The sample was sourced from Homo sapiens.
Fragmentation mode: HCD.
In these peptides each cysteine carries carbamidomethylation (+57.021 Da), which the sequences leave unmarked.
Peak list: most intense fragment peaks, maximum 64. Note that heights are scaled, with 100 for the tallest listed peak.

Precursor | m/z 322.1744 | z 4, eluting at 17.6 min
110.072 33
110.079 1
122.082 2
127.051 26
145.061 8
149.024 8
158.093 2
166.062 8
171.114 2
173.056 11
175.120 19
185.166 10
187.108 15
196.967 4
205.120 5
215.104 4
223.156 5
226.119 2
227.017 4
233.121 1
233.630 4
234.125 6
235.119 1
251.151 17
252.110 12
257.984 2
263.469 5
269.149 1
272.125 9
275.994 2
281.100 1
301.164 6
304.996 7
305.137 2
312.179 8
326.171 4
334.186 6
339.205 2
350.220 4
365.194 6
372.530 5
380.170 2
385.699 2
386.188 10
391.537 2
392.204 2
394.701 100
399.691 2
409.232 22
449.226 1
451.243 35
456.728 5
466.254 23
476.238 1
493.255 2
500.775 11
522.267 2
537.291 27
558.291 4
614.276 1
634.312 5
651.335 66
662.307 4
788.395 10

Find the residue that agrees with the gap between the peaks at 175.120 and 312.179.
Delta = 137.059; match: histidine (H) (residue mass 137.059).

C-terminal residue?
R (arginine).

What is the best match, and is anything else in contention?
IGDVIHNAGPHR, 0.99

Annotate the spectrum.
110.072 imm. H
145.061 int GD-28
158.093 y1-17
171.114 b2
173.056 int GD
175.120 y1
187.108 int DV-28
205.120 y3^2
215.104 int DV
223.156 int IH-28
226.119 int AGP
233.630 y4^2
235.119 int PH
251.151 int IH
252.110 int HN
263.469 y7^3
269.149 y5^2
272.125 int GDV
301.164 y8^3
312.179 y2
326.171 y6^2
334.186 y9^3
350.220 int VIH
365.194 int IHN
372.530 y10^3
380.170 int HNAG
386.188 y7-17^2
391.537 y11^3
392.204 y3-17
394.701 y7^2
409.232 y3
449.226 y4-17
451.243 y8^2
466.254 y4
500.775 y9^2
537.291 y5
558.291 y10^2
634.312 y6-17
651.335 y6
788.395 y7

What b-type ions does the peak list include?
b2.

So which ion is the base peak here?
Assignment for m/z 394.701: y7^2, i.e. the last 7 residues (HNAGPHR), charge 2+.